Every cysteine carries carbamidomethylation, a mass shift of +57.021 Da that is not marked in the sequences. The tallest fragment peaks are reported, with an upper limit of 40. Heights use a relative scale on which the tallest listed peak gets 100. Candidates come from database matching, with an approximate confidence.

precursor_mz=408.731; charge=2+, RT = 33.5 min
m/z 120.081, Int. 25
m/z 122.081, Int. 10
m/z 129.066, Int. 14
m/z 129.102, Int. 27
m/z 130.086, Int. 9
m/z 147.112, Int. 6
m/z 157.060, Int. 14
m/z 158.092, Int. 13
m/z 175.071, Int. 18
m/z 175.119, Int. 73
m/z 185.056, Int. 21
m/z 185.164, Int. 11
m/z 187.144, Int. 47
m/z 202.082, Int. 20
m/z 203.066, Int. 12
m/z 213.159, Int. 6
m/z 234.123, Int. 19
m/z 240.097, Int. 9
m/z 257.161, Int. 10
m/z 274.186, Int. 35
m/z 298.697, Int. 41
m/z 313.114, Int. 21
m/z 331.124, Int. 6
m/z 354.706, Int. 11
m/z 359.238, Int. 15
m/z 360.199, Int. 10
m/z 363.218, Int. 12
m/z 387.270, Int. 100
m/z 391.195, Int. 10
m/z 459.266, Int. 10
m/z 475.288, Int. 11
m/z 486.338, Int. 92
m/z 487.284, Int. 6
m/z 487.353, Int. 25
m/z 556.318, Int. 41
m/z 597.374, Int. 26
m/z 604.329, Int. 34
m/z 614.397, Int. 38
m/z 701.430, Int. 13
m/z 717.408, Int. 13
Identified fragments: 158.092 y1-NH3, 175.071 a2, 175.119 y1, 185.056 b2-H2O, 185.164 int VL-CO, 203.066 b2, 213.159 int VL, 257.161 y2-NH3, 274.186 y2, 313.114 b3-H2O, 331.124 b3, 387.270 y3, 486.338 y4, 597.374 y5-NH3, 614.397 y5, 701.430 y6
Peptide matches:
- N[Deamidated]SQVLVR - 0.99
Modified residues: deamidation on N1
Calculated monoisotopic mass: 815.4501 Da
Species: Homo sapiens
Observed mass: 815.447 Da

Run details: Organism(s): Homo sapiens. Proteolytic enzyme: trypsin. The technique used to fragment the peptides was HCD.